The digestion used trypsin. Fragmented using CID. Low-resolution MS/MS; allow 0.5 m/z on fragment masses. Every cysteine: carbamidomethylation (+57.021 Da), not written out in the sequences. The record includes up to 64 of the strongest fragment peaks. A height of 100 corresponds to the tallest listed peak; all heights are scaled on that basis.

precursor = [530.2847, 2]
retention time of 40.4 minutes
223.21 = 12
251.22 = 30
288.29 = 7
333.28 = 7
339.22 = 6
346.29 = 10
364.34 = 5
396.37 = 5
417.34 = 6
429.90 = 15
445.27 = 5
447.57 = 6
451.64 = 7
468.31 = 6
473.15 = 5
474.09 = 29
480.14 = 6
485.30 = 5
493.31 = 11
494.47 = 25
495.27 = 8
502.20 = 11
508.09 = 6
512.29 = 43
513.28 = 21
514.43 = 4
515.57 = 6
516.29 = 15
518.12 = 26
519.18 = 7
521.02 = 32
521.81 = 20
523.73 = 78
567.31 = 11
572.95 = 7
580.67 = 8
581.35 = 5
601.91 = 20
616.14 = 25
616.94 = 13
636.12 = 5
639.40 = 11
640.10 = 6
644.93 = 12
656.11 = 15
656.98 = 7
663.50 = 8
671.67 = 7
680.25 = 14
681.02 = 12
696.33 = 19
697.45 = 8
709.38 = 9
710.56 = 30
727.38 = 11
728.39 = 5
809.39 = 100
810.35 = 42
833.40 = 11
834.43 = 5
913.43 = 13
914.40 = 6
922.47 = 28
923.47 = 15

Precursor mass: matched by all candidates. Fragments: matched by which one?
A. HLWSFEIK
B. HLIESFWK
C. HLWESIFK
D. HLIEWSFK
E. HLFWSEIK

Option: B; peptide: HLIESFWK. Looking at matched b and y ions, we get 5 for A, 12 for B, 5 for C, 8 for D and 5 for E.

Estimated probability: 99%
Annotation:
* 223.21 = a2+
* 251.22 = b2+
* 333.28 = y2+
* 346.29 = b3-H2O+
* 480.14 = y3+
* 493.31 = b4+
* 521.02 = precursor-H2O++
* 567.31 = y4+
* 696.33 = y5+
* 697.45 = y5+ isotope
* 709.38 = b6-H2O+
* 727.38 = b6+
* 728.39 = b6+ isotope
* 809.39 = y6+
* 810.35 = y6+ isotope
* 913.43 = b7+
* 914.40 = b7+ isotope
* 922.47 = y7+
* 923.47 = y7+ isotope